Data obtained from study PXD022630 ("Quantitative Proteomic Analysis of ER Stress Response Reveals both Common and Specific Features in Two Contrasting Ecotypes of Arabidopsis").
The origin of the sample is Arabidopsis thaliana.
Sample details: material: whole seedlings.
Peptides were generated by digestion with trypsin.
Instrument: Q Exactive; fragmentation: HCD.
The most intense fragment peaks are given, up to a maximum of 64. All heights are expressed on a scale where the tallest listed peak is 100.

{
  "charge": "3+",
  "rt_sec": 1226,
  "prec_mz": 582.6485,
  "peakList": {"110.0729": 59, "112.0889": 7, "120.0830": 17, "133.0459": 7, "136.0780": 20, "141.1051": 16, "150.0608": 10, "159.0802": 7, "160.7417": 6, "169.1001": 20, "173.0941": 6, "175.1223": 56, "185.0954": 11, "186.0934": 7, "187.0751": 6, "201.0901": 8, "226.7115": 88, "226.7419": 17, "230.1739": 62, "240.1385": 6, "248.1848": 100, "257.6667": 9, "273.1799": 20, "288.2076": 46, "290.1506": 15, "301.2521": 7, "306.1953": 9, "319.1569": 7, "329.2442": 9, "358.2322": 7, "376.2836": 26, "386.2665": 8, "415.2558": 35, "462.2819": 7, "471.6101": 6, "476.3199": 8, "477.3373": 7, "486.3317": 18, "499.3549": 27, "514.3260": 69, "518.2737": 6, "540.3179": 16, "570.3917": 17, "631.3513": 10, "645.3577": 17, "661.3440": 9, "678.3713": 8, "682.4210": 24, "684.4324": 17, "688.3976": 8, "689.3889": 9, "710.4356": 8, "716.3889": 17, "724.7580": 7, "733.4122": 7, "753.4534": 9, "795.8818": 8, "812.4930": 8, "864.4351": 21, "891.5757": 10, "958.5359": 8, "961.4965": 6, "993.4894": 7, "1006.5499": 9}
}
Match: (+229.16)-QGVPAAEGEQFDIR
P(correct): 0.99
Bond coverage: 9 of 13 | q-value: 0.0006 | Neutral mass: 1744.924 Da | Stretches of unproven order: P4-A5, G8-E9, Q10-D12
Peaks accounted for: y1 (175.1223) | y2 (288.2076) | y5 (678.3713) | y7 (864.4351) | y8 (993.4894) | b1 (358.2322) | b2 (415.2558) | b3 (514.3260) | b5 (682.4210) | b6 (753.4534) | y5-NH3 (661.3440) | a3 (486.3317) | int PAA (240.1385) | immonium R-NH3 (112.0889) | immonium F (120.0830) | cleaved tag (230.1739)